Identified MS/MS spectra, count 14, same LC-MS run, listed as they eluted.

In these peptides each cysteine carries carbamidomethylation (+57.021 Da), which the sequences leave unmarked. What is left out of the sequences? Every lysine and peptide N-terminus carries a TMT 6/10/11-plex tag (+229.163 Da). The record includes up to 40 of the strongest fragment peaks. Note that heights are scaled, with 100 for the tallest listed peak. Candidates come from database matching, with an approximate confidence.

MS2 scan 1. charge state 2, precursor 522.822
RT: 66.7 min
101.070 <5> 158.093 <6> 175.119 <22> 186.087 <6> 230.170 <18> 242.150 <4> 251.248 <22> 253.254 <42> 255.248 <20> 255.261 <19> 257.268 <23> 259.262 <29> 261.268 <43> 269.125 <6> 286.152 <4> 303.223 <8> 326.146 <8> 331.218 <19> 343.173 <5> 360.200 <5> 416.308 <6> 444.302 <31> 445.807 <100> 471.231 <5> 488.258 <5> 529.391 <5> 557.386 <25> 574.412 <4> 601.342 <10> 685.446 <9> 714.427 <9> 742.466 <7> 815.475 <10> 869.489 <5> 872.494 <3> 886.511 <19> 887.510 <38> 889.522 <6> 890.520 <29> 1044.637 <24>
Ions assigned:
mz,ion
175.119,y1
360.200,y3
488.258,y4
601.342,y5
714.427,y6
331.218,b1
444.302,b2
557.386,b3
685.446,b4
742.466,b5
158.093,y1-NH3
286.152,y2-NH3
343.173,y3-NH3
471.231,y4-NH3
303.223,a1
416.308,a2
529.391,a3
1044.637,p
101.070,Imm-Q
230.170,cleaved tag
ID: TILQGQR
Estimated confidence: 99%

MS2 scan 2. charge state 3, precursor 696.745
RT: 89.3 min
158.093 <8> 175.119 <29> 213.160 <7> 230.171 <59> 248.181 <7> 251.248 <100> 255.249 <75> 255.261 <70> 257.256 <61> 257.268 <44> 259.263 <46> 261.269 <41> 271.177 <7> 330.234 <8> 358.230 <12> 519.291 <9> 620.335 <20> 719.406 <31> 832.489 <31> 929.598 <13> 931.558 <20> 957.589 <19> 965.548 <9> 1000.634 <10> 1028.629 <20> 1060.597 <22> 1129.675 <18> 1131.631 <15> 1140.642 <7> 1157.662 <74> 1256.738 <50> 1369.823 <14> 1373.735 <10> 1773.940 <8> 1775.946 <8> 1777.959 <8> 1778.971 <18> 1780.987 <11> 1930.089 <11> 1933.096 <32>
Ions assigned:
mz,ion
175.119,y1
519.291,y5
620.335,y6
719.406,y7
832.489,y8
931.558,y9
1060.597,y10
1131.631,y11
1373.735,y13
358.230,b1
957.589,b4
1028.629,b5
1157.662,b6
1256.738,b7
1369.823,b8
158.093,y1-NH3
271.177,y2-NH3
1140.642,b6-NH3
330.234,a1
929.598,a4
1000.634,a5
1129.675,a6
230.171,cleaved tag
ID: QKNQAEVIVTSGSLR
Estimated confidence: 99%

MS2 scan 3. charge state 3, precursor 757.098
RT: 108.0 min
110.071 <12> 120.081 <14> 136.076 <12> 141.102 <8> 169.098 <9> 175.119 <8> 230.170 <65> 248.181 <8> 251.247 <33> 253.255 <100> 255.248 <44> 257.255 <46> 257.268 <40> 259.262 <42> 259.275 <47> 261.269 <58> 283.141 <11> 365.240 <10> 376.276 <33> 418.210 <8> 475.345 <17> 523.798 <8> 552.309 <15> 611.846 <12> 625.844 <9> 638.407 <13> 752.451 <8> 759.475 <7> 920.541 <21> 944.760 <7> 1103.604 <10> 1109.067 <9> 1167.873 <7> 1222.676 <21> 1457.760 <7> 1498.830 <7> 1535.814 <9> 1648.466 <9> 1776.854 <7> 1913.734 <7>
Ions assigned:
mz,ion
376.276,y1
475.345,y2
638.407,y3
752.451,y4
920.541,y6
759.475,b3
523.798,b6++
1103.604,b7
552.309,b7++
625.844,b8++
283.141,internal PAN
120.081,Imm-F
136.076,Imm-Y
230.170,cleaved tag
ID: KGDGTEGFVPANYVK
Estimated confidence: 99%

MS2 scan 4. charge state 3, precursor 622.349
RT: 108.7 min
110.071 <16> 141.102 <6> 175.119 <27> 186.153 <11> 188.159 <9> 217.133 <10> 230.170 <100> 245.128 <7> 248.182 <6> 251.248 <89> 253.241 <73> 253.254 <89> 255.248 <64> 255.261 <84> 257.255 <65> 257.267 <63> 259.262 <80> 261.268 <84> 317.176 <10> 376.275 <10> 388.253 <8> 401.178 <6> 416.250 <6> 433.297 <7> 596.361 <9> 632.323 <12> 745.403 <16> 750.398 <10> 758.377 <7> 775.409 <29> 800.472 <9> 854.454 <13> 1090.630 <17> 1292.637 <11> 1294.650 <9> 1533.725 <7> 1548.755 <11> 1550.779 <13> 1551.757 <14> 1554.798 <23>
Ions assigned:
mz,ion
175.119,y1
775.409,y6
416.250,b1
632.323,b3
1090.630,b5
401.178,y3-NH3
758.377,y6-NH3
388.253,a1
230.170,cleaved tag
ID: WSETKPFLNER
Estimated confidence: 90%

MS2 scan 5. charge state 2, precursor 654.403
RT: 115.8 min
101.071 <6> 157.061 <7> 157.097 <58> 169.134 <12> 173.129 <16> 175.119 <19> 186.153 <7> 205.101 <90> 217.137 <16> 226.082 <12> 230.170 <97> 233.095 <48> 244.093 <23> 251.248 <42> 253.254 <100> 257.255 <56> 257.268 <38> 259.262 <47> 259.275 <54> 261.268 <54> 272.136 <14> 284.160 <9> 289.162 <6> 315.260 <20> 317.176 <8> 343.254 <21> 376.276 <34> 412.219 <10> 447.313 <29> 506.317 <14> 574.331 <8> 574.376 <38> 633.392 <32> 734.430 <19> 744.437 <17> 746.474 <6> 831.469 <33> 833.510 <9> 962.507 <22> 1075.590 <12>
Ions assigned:
mz,ion
376.276,y1
574.376,y3
343.254,b1
506.317,b2
734.430,b4
315.260,a1
230.170,cleaved tag
ID: LYLDPTK
Estimated confidence: 95%

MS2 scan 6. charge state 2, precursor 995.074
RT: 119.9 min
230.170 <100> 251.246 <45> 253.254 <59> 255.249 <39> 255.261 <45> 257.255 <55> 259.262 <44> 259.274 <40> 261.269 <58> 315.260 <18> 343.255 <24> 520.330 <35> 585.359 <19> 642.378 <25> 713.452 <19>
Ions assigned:
mz,ion
520.330,y3
343.255,b1
585.359,b3
642.378,b4
315.260,a1
230.170,cleaved tag
ID: IQNGVQTAISIDGSK
Estimated confidence: 90%

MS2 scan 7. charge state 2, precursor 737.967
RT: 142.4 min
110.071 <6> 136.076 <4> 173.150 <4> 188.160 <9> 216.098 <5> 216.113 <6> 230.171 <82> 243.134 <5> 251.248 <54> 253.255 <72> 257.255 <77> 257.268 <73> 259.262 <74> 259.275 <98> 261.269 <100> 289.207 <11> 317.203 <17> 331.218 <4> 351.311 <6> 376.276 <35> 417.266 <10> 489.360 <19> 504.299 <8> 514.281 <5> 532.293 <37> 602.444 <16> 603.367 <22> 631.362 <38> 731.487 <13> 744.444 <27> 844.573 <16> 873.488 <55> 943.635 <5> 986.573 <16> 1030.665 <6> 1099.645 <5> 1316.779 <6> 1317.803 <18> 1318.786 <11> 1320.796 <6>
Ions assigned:
mz,ion
376.276,y1
489.360,y2
602.444,y3
731.487,y4
844.573,y5
943.635,y6
1030.665,y7
317.203,b1
532.293,b3
631.362,b4
744.444,b5
873.488,b6
986.573,b7
514.281,b3-H2O
289.207,a1
417.266,a2
504.299,a3
603.367,a4
230.171,cleaved tag
ID: SQSVLELLK
Estimated confidence: 99%

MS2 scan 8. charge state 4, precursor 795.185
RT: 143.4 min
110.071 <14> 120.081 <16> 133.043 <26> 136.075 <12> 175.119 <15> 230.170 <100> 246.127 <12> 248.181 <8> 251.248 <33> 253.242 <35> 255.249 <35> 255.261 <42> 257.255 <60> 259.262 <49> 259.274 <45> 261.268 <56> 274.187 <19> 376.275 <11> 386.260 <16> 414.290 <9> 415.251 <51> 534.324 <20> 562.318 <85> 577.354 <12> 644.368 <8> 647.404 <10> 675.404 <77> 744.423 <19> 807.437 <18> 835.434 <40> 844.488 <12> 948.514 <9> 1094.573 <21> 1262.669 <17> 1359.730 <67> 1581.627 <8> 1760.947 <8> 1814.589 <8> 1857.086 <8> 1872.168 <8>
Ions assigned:
mz,ion
175.119,y1
274.187,y2
644.368,y5
844.488,y7
1094.573,y9
1262.669,y11
1359.730,y12
415.251,b2
562.318,b3
675.404,b4
835.434,b5
948.514,b6
534.324,a3
647.404,a4
807.437,a5
120.081,Imm-F
133.043,Imm-C(cam)
136.075,Imm-Y
230.170,cleaved tag
ID: GQFICIADNNVKPPASYTVQLEVR
Estimated confidence: 99%

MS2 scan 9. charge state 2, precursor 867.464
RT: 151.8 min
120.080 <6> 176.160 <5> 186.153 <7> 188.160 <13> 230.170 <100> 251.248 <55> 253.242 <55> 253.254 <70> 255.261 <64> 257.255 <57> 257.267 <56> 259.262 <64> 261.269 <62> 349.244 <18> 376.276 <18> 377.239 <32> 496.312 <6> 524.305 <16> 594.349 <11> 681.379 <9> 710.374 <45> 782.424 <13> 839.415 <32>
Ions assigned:
mz,ion
376.276,y1
594.349,y3
681.379,y4
782.424,y5
377.239,b1
524.305,b2
710.374,b4
839.415,b5
349.244,a1
496.312,a2
120.080,Imm-F
230.170,cleaved tag
ID: FFADELTSSMK
Estimated confidence: 99%

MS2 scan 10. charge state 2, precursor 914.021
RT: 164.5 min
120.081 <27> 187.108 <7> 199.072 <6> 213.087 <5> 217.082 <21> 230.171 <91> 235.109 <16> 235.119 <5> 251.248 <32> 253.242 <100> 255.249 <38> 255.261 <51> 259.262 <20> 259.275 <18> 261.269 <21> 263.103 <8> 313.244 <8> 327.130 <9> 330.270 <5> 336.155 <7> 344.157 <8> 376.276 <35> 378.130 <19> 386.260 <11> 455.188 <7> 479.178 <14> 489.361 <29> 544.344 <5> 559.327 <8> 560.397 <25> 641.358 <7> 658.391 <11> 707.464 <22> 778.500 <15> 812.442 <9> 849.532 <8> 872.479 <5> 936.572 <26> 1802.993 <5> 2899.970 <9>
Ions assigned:
mz,ion
376.276,y1
489.361,y2
559.327,b3
230.171,cleaved tag
ID: LTDEYSWLTIK
Estimated confidence: 90%

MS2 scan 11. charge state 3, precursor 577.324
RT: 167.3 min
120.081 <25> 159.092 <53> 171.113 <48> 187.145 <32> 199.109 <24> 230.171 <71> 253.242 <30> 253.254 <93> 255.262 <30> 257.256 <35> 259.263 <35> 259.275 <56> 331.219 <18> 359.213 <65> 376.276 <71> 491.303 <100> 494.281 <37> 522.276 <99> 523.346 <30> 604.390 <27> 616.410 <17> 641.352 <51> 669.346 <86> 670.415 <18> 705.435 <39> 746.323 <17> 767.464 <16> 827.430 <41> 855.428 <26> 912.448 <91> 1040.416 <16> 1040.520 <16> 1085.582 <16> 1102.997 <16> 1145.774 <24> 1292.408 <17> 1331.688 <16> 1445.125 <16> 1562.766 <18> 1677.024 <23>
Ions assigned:
mz,ion
376.276,y1
491.303,y2
604.390,y3
705.435,y4
359.213,b1
522.276,b2
669.346,b3
855.428,b4
912.448,b5
331.219,a1
494.281,a2
641.352,a3
827.430,a4
171.113,internal GI
120.081,Imm-F
159.092,Imm-W
230.171,cleaved tag
ID: EYFWGITLDK
Estimated confidence: 99%

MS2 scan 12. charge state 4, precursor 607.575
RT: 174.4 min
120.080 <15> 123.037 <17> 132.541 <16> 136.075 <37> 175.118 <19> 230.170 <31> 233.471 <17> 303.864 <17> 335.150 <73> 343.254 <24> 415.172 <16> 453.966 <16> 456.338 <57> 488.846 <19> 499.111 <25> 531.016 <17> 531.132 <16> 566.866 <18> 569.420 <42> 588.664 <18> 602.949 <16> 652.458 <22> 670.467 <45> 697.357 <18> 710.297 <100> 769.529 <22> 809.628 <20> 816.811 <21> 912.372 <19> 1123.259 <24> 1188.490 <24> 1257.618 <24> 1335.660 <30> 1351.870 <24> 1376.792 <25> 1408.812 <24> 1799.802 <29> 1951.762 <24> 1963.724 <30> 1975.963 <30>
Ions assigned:
mz,ion
175.118,y1
335.150,y2
710.297,y5
343.254,b1
456.338,b2
569.420,b3
670.467,b4
769.529,b5
652.458,b4-H2O
136.075,Imm-Y
230.170,cleaved tag
ID: LLLTVTTADYQGVIPYDCR
Estimated confidence: 90%

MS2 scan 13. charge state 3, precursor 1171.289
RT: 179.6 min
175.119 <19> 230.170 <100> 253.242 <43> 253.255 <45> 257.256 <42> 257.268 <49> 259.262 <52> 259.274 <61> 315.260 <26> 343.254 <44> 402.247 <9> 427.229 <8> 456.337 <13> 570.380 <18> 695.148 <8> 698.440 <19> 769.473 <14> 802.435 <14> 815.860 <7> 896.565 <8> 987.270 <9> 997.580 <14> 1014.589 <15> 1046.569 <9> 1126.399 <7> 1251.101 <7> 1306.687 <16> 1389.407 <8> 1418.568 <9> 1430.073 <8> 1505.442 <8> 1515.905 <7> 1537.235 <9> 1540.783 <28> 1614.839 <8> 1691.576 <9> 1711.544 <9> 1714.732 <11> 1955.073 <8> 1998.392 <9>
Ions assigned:
mz,ion
175.119,y1
402.247,y3
802.435,y7
1014.589,y9
1306.687,y11
1540.783,y13
343.254,b1
456.337,b2
570.380,b3
698.440,b4
769.473,b5
997.580,b7
315.260,a1
427.229,internal INQA
230.170,cleaved tag
ID: IINQAIDVDNKCEYAYEVLGTLEVQR
Estimated confidence: 90%

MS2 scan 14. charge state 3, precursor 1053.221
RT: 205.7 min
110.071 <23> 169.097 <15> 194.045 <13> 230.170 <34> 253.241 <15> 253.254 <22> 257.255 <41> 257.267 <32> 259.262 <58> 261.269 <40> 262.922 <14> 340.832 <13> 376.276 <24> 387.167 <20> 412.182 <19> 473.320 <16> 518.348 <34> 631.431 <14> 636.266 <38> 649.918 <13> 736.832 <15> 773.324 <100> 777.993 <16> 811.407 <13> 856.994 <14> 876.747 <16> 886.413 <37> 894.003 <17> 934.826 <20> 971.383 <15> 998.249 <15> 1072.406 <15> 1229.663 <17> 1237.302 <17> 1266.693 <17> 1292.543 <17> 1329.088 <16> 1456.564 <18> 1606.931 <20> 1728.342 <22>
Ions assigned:
mz,ion
376.276,y1
518.348,y3
631.431,y4
636.266,b3
773.324,b4
387.167,b4++
886.413,b5
412.182,internal PAQD
110.071,Imm-H
230.170,cleaved tag
ID: CDMHIFQSINAPAQDIVDELLAAK
Estimated confidence: 90%

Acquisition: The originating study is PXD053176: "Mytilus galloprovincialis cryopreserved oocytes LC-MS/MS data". Organism: Mytilus galloprovincialis. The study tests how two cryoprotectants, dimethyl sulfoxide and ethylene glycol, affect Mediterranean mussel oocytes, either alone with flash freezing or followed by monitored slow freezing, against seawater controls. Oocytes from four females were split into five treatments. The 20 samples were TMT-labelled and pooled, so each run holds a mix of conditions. Conditions of this sample: material: oocytes; multiplexed conditions: seawater control, DMSO 1.5 M, ethylene glycol 1.5 M, each cryoprotectant with flash freezing or monitored slow freezing; fraction: 6. Enzymatic digestion was performed using trypsin. Instrument of acquisition: LTQ Orbitrap Elite.